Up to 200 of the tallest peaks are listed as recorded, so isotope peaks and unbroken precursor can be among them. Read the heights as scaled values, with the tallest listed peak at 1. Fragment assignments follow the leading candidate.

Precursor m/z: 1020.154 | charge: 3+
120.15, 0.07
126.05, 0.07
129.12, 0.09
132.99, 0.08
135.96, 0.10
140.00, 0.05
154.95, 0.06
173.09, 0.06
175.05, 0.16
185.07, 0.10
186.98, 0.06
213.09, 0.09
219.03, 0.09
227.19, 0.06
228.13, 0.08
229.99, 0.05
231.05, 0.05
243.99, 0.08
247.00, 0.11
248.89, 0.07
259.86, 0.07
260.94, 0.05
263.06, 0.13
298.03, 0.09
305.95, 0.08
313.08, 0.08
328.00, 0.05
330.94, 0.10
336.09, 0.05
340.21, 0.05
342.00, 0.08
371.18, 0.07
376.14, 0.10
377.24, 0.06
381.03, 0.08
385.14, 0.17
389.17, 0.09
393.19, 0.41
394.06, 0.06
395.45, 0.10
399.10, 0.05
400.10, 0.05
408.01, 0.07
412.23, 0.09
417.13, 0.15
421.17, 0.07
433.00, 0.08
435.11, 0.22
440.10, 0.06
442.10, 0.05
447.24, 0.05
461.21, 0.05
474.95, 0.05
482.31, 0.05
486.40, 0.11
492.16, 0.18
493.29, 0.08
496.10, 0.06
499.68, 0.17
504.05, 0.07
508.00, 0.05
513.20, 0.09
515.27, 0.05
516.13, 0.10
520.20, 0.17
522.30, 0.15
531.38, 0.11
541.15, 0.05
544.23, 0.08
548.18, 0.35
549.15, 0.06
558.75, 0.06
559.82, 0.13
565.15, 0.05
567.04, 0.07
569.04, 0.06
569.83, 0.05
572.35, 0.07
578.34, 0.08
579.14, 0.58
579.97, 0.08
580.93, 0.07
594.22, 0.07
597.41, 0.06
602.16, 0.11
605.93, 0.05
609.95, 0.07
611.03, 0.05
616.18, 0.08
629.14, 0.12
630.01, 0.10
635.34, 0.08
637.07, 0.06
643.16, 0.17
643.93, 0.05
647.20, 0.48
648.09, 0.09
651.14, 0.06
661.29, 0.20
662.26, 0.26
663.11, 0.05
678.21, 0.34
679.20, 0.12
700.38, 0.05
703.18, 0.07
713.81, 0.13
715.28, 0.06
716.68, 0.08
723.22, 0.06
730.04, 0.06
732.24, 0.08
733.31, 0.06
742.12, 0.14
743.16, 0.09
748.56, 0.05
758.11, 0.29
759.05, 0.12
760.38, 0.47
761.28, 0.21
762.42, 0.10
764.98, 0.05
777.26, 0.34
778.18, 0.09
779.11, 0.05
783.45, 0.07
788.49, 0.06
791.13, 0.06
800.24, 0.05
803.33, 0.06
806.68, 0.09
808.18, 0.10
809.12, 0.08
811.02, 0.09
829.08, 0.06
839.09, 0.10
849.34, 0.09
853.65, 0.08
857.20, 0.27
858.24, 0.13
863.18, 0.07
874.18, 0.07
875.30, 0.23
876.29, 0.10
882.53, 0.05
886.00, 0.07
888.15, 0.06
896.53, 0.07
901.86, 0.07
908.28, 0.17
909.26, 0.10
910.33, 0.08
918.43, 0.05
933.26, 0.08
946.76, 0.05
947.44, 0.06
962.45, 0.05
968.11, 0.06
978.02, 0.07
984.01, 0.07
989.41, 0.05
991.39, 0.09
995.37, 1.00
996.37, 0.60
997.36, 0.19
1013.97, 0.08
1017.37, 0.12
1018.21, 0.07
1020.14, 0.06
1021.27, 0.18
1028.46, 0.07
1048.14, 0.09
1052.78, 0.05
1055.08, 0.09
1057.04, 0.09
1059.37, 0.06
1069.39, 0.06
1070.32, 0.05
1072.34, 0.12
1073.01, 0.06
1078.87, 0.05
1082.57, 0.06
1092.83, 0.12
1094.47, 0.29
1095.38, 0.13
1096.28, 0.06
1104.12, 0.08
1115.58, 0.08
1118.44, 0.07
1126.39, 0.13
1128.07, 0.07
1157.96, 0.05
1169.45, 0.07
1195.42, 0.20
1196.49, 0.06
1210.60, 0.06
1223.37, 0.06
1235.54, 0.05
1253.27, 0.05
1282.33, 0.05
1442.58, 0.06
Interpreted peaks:
135.96: immonium Y
175.05: y1+
305.95: y2+
389.17: y7++
393.19: y3+
394.06: y3+ iso1
492.16: y4+
493.29: y4+ iso1
520.20: a5+
548.18: b5+
549.15: b5+ iso1
579.14: y5+
579.97: y5+ iso1
661.29: b6+
678.21: y6+
679.20: y6+ iso1
760.38: b7+
761.28: b7+ iso1
777.26: y7+
778.18: y7+ iso1
875.30: b8+
876.29: b8+ iso1
908.28: y8+
909.26: y8+ iso1
995.37: y9+
996.37: y9+ iso1
1059.37: b10+
1092.83: y20++
1094.47: y10+
1095.38: y10+ iso1
1195.42: y11+
1196.49: y11+ iso1
Sequences that fit:
1) IGDYVLVDPSAEEEVC[Carbamidomethyl]STVSMVVSVSMR, 98%
Chemical formula: C129H212N32O47S3
Calculated monoisotopic mass: 3057.4345 Da
Intensity explained: 34%
Protein match: Ribosomal RNA-processing protein 42 (Rrp42, Q29QQ9)
Protein's organism: Drosophila melanogaster
Precursor neutral mass: 3057.440 Da
Residues the ladder does not order: I1-V5, P9-S10, A11-S17

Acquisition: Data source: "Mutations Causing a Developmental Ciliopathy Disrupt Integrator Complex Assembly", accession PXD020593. Organisms in this study: Drosophila melanogaster and Homo sapiens. Sample conditions: strain: S2. Digestion: trypsin. Instrument for these spectra: Orbitrap Fusion. Expect fragment mass errors of up to 0.5 m/z.